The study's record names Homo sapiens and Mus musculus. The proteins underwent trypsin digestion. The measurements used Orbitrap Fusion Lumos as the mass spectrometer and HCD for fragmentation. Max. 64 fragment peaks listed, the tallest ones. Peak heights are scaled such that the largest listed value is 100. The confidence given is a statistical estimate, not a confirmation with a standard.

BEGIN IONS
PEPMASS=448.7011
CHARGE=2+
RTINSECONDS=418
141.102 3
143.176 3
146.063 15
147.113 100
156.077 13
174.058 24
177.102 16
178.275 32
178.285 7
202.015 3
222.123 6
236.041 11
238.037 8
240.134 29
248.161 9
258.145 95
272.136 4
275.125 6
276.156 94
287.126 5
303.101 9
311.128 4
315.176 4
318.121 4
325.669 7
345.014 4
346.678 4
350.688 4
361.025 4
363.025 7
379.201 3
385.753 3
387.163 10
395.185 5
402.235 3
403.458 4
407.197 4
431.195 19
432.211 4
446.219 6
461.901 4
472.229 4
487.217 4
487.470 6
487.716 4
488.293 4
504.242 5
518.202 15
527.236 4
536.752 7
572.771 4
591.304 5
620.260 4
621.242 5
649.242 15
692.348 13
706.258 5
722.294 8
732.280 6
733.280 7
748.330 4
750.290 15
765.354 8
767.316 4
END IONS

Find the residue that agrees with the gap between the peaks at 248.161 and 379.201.
The gap equals 131.040 and corresponds to methionine (M), which has a residue mass of 131.040.

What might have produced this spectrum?
MDRDMTK (95%)

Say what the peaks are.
[(147.11, "y(1)"), (750.29, "b(6)"), (518.20, "b(4)"), (649.24, "b(5)"), (387.16, "internal-DRD"), (248.16, "y(2)"), (765.35, "y(6)"), (722.29, "a(6)"), (325.67, "y(5) 2+"), (732.28, "b(6)-H2O"), (748.33, "y(6)-NH3"), (379.20, "y(3)")]

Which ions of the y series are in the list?
y1, y2, y3, y5 and y6.

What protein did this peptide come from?
Probable E3 ubiquitin-protein ligase HECTD4 (HECTD4, Q9Y4D8, Homo sapiens), residues 1571 to 1577; it is shared, with other genes numbering 1.

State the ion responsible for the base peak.
The ion at m/z 147.113 is y(1), corresponding to the last residue (K), charge 1+.

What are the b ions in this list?
b4, b5 and b6.